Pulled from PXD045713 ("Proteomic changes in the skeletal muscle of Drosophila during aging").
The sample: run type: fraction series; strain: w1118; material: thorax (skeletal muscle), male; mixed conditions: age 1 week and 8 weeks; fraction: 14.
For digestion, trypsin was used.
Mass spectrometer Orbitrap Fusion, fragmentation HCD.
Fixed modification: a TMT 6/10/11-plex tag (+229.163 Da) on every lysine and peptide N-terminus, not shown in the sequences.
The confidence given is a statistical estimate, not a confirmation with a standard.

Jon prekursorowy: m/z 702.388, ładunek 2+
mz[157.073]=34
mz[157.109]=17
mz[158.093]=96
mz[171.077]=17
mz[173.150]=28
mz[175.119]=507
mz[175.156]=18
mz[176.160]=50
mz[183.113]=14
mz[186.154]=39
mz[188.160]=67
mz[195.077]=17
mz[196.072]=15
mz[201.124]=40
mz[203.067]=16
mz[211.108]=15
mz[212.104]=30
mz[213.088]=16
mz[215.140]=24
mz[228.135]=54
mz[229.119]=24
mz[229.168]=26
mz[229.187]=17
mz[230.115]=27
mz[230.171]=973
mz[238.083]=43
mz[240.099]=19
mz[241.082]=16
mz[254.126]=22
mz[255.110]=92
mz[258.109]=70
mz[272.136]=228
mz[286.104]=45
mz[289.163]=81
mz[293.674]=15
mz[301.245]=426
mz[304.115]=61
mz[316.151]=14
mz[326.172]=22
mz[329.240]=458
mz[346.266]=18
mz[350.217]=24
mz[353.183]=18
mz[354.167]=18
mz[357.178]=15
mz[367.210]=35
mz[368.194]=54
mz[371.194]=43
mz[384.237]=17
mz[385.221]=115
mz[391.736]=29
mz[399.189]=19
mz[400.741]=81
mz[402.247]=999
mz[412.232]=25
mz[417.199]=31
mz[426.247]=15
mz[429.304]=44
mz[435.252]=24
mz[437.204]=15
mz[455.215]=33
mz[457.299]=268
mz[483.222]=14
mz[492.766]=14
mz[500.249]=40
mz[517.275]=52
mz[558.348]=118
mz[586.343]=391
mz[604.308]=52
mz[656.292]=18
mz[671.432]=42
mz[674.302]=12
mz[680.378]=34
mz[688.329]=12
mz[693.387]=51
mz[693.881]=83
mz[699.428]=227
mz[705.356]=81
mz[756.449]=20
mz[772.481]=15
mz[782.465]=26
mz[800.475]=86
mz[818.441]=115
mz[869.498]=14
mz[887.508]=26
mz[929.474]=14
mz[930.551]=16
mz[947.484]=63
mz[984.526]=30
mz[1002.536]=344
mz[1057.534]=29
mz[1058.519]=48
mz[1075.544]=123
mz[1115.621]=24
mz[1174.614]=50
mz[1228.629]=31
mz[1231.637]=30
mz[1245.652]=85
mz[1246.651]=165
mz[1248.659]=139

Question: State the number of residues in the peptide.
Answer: The peptide has 10 residues.

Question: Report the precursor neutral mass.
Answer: Mass (neutral) 1402.761 Da, computed as (m/z − 1.00728) × 2.

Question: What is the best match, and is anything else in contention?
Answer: VQELTSDLNR
Match confidence: 0.99
Not ruled out: none close

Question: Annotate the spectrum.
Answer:
y1 175.119
y2 289.163
y3 402.247
y4 517.275
y5 604.308
y6 705.356
y6^2 353.183
y7 818.441
y8 947.484
y9 1075.544
b1 329.240
b2 457.299
b3 586.343
b4 699.428
b5 800.475
b6 887.508
b7 1002.536
b8 1115.621
y1-H2O 157.109
y1-NH3 158.093
y2-NH3 272.136
y3-H2O 384.237
y3-NH3 385.221
y4-NH3 500.249
y6-NH3 688.329
y8-H2O 929.474
y9-H2O 1057.534
y9-NH3 1058.519
b5-H2O 782.465
b6-H2O 869.498
b7-H2O 984.526
a1 301.245
a2 429.304
a3 558.348
a4 671.432
a5 772.481
prec-H2O^2 693.387
prec-NH3^2 693.881
internal DL-CO 201.124
internal SD 203.067
internal LT 215.140
internal LN 228.135
internal DL 229.119
internal QE-CO 230.115
internal QE-H2O 240.099
internal QE 258.109
internal TSD-H2O 286.104
internal TSD 304.115
internal SDL 316.151
internal QEL 371.194
internal LTSD 417.199
cleaved tag 230.171

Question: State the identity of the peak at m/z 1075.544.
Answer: m/z 1075.544 corresponds to y9, i.e. the last 9 residues (QELTSDLNR), charge 1+.

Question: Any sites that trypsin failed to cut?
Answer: No site was missed.

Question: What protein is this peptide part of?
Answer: Endoplasmic reticulum transmembrane protein (Dmel\CG13887, Q9W0M4), residues 176 to 185.